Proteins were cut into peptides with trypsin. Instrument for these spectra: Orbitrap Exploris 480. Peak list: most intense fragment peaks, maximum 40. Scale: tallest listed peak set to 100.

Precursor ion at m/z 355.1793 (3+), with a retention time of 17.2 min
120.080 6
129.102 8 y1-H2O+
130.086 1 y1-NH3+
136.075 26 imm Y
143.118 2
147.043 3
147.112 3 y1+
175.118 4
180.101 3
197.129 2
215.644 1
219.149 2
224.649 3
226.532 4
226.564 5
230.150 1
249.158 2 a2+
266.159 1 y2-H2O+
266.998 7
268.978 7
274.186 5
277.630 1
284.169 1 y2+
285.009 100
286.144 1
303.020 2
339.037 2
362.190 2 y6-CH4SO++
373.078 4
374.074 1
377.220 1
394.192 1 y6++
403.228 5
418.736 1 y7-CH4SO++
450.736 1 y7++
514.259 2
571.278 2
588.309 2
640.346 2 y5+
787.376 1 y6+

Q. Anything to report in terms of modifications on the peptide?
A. Yes. Reportable: oxidation on M3.

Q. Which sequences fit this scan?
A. YLM[Oxidation]ENLHK, probability 0.99